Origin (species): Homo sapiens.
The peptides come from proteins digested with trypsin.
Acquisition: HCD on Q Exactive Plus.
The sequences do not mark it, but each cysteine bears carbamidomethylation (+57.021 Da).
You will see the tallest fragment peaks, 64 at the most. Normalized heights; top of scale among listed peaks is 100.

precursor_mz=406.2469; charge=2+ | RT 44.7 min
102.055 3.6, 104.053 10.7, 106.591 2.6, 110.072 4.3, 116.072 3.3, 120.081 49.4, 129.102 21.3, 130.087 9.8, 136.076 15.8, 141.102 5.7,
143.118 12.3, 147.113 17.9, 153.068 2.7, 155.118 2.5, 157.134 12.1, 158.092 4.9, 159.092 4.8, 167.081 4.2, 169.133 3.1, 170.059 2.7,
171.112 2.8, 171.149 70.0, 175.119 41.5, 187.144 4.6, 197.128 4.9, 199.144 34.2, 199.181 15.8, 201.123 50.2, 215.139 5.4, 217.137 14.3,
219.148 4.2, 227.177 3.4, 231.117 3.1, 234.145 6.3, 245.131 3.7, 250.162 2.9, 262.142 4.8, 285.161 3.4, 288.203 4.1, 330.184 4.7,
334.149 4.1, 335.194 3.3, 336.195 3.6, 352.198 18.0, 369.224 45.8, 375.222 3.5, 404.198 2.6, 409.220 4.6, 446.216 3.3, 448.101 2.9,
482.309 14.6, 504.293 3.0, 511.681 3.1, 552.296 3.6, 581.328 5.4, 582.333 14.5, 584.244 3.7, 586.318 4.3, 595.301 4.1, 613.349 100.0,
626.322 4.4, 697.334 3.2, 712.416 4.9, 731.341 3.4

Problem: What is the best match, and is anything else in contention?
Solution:
* VVMLPPR (prob. 98%)

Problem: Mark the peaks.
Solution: immonium M at 104.053; y(1)-NH3+ at 158.092; a(2)+ at 171.149; y(1)+ at 175.119; b(2)+ at 199.144; int ML-CO at 217.137; int VM at 231.117; int ML at 245.131; b(3)+ at 330.184; y(3)-NH3+ at 352.198; y(3)+ at 369.224; y(4)+ at 482.309; y(5)+ at 613.349; y(6)+ at 712.416

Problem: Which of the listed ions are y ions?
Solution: y1, y3, y4, y5 and y6.

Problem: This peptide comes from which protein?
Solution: Suppressor of tumorigenicity 14 protein (ST14, Q9Y5Y6), residues 178 to 184.